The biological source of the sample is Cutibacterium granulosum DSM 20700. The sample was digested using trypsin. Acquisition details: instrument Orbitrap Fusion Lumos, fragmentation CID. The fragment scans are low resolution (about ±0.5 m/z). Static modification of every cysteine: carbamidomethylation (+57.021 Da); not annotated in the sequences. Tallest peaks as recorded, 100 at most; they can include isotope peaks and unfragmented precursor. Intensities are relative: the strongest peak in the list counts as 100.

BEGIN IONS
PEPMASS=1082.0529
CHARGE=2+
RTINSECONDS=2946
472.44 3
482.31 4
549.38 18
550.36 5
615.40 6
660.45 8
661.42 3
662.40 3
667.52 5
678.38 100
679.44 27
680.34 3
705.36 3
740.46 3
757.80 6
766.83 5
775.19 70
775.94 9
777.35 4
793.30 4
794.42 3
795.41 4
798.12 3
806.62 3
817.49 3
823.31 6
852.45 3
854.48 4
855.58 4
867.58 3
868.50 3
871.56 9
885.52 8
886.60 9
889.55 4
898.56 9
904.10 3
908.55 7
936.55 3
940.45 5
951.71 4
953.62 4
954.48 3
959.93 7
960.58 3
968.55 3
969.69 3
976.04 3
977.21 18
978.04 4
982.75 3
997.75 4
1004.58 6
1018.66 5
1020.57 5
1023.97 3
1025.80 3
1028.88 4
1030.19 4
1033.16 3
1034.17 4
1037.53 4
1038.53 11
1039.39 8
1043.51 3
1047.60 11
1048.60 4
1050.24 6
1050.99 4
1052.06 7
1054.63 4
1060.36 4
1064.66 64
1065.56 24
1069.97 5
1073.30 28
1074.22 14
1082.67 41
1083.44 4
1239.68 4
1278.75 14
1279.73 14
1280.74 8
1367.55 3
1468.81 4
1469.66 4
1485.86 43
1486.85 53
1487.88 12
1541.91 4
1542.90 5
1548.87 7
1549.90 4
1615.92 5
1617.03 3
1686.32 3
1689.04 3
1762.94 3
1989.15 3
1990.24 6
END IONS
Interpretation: LPSAMDNRPLKFDEFVQR
Est. probability: 99%
Runners-up: nothing close
Modified residues: none
Monoisotopic mass: 2162.0943 Da
Explained intensity: 43%
Bond coverage: 8 of 17
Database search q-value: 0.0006
Protein: UvrABC system protein B (uvrB, U1FAR9)
Protein positions: 376-393
Precursor neutral mass: 2162.091 Da
Interpreted peaks: b(5)-H2O 482.31, y(4) 549.38, y(4) isotope 550.36, b(6) 615.40, y(5)-H2O 660.45, y(5) 678.38, y(5) isotope 679.44, y(12)++ 775.19, y(6) 793.30, b(8)-H2O 867.58, b(8)-NH3 868.50, b(8) 885.52, y(7) 940.45, y(16)++ 977.21, parent-H2O++ 1073.30, y(10) 1278.75, y(10) isotope 1279.73, b(13)-NH3 1468.81, b(13)-NH3 isotope 1469.66, b(13) 1485.86, y(12) 1548.87, y(12) isotope 1549.90, b(17) 1989.15